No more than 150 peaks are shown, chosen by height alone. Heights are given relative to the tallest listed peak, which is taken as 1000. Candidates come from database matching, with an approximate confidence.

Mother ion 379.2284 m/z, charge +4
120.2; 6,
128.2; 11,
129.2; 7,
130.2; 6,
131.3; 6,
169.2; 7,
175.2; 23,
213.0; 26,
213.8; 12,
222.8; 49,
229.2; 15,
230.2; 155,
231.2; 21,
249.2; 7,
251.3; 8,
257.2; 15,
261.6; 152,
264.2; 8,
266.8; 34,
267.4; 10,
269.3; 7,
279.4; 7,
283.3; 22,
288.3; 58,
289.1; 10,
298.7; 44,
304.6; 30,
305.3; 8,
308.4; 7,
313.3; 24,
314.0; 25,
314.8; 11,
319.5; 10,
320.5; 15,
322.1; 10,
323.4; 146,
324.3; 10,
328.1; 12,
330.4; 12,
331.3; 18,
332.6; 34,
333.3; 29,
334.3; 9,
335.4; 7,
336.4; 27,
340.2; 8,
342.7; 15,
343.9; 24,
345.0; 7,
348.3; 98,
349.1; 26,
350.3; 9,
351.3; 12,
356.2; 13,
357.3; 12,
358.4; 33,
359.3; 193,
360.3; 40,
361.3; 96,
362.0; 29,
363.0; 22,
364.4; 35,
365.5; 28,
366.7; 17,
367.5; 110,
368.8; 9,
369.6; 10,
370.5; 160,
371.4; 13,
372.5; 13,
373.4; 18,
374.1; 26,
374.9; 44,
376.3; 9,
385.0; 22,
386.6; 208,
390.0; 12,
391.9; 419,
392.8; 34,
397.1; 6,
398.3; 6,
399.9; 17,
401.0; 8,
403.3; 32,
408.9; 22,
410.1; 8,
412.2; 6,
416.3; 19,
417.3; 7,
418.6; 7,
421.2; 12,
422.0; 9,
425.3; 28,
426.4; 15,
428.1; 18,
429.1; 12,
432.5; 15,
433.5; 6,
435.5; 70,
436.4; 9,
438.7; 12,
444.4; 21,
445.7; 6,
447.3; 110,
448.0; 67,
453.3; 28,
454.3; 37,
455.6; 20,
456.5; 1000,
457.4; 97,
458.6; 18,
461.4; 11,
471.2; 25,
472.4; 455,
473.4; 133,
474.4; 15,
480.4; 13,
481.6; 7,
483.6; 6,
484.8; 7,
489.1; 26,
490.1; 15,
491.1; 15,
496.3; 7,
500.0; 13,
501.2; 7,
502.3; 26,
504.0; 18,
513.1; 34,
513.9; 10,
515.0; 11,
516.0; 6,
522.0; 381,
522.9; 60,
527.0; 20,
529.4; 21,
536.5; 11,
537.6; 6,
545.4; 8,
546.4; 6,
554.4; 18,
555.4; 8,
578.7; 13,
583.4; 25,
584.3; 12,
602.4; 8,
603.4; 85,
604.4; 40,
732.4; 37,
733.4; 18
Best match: [+229.1629]-EIMEHIRK[+229.1629]
How sure: 0.98
Next best: none in contention
Modifications: a TMT 6/10/11-plex tag on the N-terminus and a TMT 6/10/11-plex tag on K8 | Chemical formula: C61[13C]8H118N16[15N]2O17S | Calculated monoisotopic mass: 1512.8852 Da | Bonds covered: 5 of 7 | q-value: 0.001 | Protein's organism: Homo sapiens | Residues whose order the peaks leave open: I6-K8
Labelled peaks: y5^2 456.5 | b2 472.4 | y4^2 391.9 | y6^2 522.0 | b1 359.3 | y4^3 261.6 | y3^2 323.4 | b2 13C 473.4 | y5-H2O^2 447.3 | y6^3 348.3 | b3 603.4 | b1 13C 360.3 | b3 13C 604.4 | b4 732.4 | a2 444.4 | b4 13C 733.4

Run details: Species sampled: Homo sapiens. The protease used was trypsin. Fragmentation: CID; instrument: Orbitrap Fusion Lumos. Expect fragment mass errors of up to 0.5 m/z.